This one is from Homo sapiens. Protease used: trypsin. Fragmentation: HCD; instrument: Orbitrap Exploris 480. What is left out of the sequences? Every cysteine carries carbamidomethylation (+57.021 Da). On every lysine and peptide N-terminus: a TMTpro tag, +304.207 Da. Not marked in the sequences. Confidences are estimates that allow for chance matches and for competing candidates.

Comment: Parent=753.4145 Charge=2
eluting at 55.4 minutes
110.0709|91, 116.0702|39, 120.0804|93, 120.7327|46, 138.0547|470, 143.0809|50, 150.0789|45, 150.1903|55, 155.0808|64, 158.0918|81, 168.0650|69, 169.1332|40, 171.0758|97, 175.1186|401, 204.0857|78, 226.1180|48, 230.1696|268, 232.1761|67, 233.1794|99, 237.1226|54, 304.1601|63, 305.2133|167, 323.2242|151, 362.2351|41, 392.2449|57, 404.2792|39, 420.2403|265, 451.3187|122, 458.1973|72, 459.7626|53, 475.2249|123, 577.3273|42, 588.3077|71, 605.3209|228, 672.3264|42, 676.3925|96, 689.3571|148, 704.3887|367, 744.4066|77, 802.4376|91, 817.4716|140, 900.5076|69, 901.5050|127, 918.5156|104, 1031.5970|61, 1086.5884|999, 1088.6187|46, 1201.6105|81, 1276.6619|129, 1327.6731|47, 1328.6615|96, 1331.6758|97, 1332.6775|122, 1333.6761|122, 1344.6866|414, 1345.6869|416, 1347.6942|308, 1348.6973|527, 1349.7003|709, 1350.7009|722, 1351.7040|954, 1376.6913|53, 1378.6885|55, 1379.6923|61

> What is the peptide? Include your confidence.
DGQVITIGNER
Conf.: high, 99%
Alternatives: none

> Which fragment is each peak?
y1-NH3 158.0918 | y1 175.1186 | y2 304.1601 | cleaved tag 305.2133 | a1 392.2449 | b1 420.2403 | y4-NH3 458.1973 | y4 475.2249 | a3 577.3273 | y5 588.3077 | b3 605.3209 | y6-NH3 672.3264 | a4 676.3925 | y6 689.3571 | b4 704.3887 | parent-H2O++ 744.4066 | y7 802.4376 | b5 817.4716 | b6-H2O 900.5076 | y8 901.5050 | b6 918.5156 | b7 1031.5970 | y10 1086.5884 | b8 1088.6187

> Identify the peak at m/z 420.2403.
m/z 420.2403 represents b1, namely the first residue (D), charge 1+.

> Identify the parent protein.
Actin, cytoplasmic 2 (ACTG1, P63261), residues 244 to 254 (shared; other genes: 9).

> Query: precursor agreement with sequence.
theoretical_mz=753.4158; error=-1.7 ppm.

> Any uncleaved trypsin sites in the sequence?
No site was missed.